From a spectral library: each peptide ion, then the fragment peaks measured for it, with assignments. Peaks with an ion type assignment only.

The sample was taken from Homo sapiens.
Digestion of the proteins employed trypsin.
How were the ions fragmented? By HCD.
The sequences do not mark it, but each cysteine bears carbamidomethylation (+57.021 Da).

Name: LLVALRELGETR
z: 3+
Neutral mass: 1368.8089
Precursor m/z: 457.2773
n | MZ | Relative intensity | Ion
1 | 102.055 | 5 | imm E
2 | 112.087 | 2 | imm R-NH3
3 | 143.118 | 6 | internal-VA-CO
4 | 157.133 | 2 | internal-AL-CO
5 | 158.092 | 1 | y1-NH3
6 | 159.076 | 3 | internal-GE-CO
7 | 171.113 | 4 | internal-VA
8 | 175.119 | 14 | y1
9 | 185.128 | 7 | internal-AL
10 | 187.071 | 6 | internal-GE
11 | 199.180 | 54 | a2
12 | 227.175 | 18 | b2
13 | 276.166 | 25 | y2
14 | 462.232 | 2 | y4
15 | 487.273 | 2 | y8++
16 | 522.793 | 23 | y9++
17 | 572.327 | 100 | y10++
18 | 575.320 | 2 | y5
19 | 628.869 | 32 | y11++
20 | 686.349 | 18 | y6-H2O
21 | 704.358 | 1 | y6
22 | 843.430 | 1 | y7-NH3
23 | 956.517 | 2 | y8-NH3
24 | 1027.552 | 2 | y9-NH3
$$$$
Estimated confidence: 99%

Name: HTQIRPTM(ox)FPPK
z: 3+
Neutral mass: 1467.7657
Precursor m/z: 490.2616
n | MZ | Relative intensity | Ion
1 | 110.071 | 100 | imm H
2 | 120.081 | 55 | imm F
3 | 129.102 | 38 | y1-H2O
4 | 130.086 | 16 | y1-NH3
5 | 147.112 | 28 | y1
6 | 199.106 | 9 | internal-PT
7 | 211.119 | 3 | a2
8 | 226.155 | 16 | y2-H2O
9 | 239.113 | 19 | b2
10 | 244.165 | 34 | y2
11 | 318.680 | 9 | b5++
12 | 323.205 | 4 | y3-H2O
13 | 341.218 | 35 | y3
14 | 408.727 | 12 | b7-H2O++
15 | 417.731 | 21 | b7++
16 | 468.928 | 27 | precursor-CH4SO+++
17 | 469.265 | 29 | precursor-CH4SO+++ isotope
18 | 482.245 | 21 | b8-H2O++
19 | 484.258 | 38 | precursor-H2O+++
20 | 484.591 | 40 | precursor-NH3+++
21 | 555.777 | 25 | b9-H2O++
22 | 564.782 | 45 | b9++
23 | 583.834 | 4 | y10-CH4SO++
24 | 613.306 | 4 | b10++
25 | 615.837 | 4 | y10++
26 | 634.362 | 13 | y11-CH4SO++
27 | 666.362 | 19 | y11++
28 | 833.421 | 4 | y7
$$$$
Estimated confidence: 99%

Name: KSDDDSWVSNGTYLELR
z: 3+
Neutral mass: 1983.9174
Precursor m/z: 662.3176
n | MZ | Relative intensity | Ion
1 | 136.077 | 43 | imm Y
2 | 159.093 | 46 | imm W
3 | 175.120 | 21 | y1
4 | 202.083 | 5 | internal-SN
5 | 274.119 | 4 | internal-SW
6 | 288.204 | 37 | y2
7 | 408.668 | 6 | b7-H2O++
8 | 417.248 | 35 | y3
9 | 417.671 | 8 | b7++
10 | 446.192 | 5 | b4
11 | 530.332 | 44 | y4
12 | 561.220 | 10 | b5
13 | 630.236 | 8 | b6-H2O
14 | 648.250 | 33 | b6
15 | 693.399 | 73 | y5
16 | 794.442 | 36 | y6
17 | 806.340 | 7 | a7
18 | 816.321 | 18 | b7-H2O
19 | 833.459 | 6 | y7-H2O
20 | 834.331 | 100 | b7
21 | 851.471 | 64 | y7
22 | 933.399 | 43 | b8
23 | 965.514 | 35 | y8
24 | 1034.529 | 31 | y9-H2O
25 | 1035.515 | 47 | y9-NH3
26 | 1052.541 | 67 | y9
$$$$
Estimated confidence: 99%